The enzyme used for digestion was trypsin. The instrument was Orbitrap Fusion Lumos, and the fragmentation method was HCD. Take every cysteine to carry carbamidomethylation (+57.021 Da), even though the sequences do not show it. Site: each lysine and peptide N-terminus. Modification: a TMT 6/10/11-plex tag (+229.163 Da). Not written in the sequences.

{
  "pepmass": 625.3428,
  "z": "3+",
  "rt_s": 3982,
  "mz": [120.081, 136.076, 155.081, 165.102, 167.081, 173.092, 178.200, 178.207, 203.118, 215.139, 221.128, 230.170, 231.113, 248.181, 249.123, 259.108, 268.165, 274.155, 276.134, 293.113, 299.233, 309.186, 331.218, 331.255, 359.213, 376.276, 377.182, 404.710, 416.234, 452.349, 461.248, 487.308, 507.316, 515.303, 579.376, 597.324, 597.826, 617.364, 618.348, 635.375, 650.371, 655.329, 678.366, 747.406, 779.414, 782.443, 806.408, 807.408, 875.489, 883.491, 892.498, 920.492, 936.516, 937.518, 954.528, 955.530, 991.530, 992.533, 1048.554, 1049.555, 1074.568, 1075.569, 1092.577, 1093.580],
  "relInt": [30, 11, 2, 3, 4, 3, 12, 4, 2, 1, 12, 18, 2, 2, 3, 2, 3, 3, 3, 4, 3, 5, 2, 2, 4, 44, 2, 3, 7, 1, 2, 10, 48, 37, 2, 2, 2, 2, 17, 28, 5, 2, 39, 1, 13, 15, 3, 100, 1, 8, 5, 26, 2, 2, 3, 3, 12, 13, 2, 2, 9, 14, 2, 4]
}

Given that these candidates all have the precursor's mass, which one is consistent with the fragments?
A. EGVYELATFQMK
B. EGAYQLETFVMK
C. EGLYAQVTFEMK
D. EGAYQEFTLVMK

Option A: EGVYELATFQMK.

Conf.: confident
Peak labels: y1 at 376.276; y2 at 507.316; y3 at 635.375; y4 at 782.443; y5 at 883.491; y6 at 954.528; b1 at 359.213; b2 at 416.234; b3 at 515.303; b4 at 678.366; b5 at 807.408; b6 at 920.492; b7 at 991.530; b8 at 1092.577; y3-H2O at 617.364; y3-NH3 at 618.348; y6-H2O at 936.516; b8-H2O at 1074.568; a1 at 331.218; a3 at 487.308; a4 at 650.371; a5 at 779.414; a6 at 892.498; internal AT-H2O at 155.081; internal AT at 173.092; internal TF-CO at 221.128; internal TF-H2O at 231.113; internal TF at 249.123; internal FQ at 276.134; internal YE at 293.113; internal TFQ at 377.182; Imm-F at 120.081; Imm-Y at 136.076; intact tag at 230.170; y6 13C at 955.530; b7 13C at 992.533